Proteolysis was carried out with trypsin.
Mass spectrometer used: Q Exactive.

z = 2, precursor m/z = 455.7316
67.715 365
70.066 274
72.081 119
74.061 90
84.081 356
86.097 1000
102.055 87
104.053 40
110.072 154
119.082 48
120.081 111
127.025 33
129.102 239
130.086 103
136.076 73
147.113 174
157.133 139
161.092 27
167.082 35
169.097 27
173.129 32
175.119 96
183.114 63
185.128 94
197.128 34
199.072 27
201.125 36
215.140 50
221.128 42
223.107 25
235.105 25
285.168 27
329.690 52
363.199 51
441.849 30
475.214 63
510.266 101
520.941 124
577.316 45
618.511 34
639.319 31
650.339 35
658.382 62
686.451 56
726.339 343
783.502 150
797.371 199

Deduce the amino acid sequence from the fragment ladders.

The neutral mass of the precursor (m/z 455.7316, 2+) is 909.449 Da.

y-ion ladder, read starting at the C-terminus, from H2O plus a proton (19.018):
y1 175.119: +156.101 = R
y3 363.199: +188.080 = a gap that may be G + M, or S + T (this step gives no order)
y4 510.266: +147.067 = F
y5 639.319: +129.053 = E
y6 726.339: +87.020 = S
y7 797.371: +71.032 = A
MH+ exceeds the last y ion by 113.08, corresponding to L/I

Together the steps give LASEF(188.080 Da)R, with each open stretch written as its mass. L stands for leucine or isoleucine, which have the same mass.

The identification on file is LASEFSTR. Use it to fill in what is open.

188.080 = ST (calculated 188.080)
Peptide mass: 909.456 Da (calculated).

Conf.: good, 90%
Peak identities: 175.119: y1, 363.199: y3, 510.266: y4, 639.319: y5, 726.339: y6, 797.371: y7, 185.128: b2, 157.133: a2, 74.061: Imm-T, 86.097: Imm-L/I, 102.055: Imm-E, 120.081: Imm-F